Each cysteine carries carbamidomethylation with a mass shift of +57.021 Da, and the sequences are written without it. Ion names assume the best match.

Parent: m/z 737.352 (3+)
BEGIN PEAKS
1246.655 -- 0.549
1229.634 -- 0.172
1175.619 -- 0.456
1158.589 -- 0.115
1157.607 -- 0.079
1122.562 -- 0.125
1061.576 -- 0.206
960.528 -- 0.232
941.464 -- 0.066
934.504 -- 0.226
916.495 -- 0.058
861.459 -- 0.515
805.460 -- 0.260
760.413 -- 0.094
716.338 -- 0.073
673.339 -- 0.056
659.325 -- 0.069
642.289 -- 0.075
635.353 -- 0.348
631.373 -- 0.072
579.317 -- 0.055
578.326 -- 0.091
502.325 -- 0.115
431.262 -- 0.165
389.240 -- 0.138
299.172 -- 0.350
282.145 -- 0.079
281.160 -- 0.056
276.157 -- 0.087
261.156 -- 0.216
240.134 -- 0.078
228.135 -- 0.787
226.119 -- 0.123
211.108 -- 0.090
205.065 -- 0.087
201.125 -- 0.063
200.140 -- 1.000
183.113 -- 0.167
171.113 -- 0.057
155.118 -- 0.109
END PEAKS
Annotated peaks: 261.156: y2 | 431.262: y4 | 578.326: y5 | 635.353: y6 | 805.460: y8 | 934.504: y9 | 1122.562: y11 | 171.113: b2 | 228.135: b3 | 659.325: b7 | 716.338: b8 | 916.495: y9-H2O | 642.289: b7-NH3 | 200.140: a3 | 205.065: internal GM[Oxidation] | 226.119: internal GPA
Peptide matches:
1. GIGM[Oxidation]GNIGPAGM[Oxidation]GMEGIGFGINK [95%]
Modifications: oxidation on M4 and oxidation on M12; Formula: C93H152N26O30S3; Monoisotopic mass: 2209.0330 Da; Backbone bonds with an ion: 11 of 22; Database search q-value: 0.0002; From protein: Heterogeneous nuclear ribonucleoprotein M (HNRNPM, P52272); Location: 323-345; Organism: Homo sapiens; Measured neutral mass: 2209.034 Da
Probably co-isolated: NLANTVTEEILEK (2+, m/z 737.39): 276.157: y2 | 299.172: b3 | 389.240: y3 | 502.325: y4 | 760.413: y6 | 861.459: y7 | 960.528: y8 | 1061.576: y9 | 1175.619: y10 | 1246.655: y11

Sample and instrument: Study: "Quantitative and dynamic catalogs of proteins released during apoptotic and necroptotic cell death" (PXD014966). Organism of origin: Homo sapiens. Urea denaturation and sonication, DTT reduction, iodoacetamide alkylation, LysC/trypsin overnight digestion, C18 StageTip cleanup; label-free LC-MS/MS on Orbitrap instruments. Sample conditions: time: 1 h; method: label-free. Digest: trypsin. The spectra were recorded with HCD fragmentation.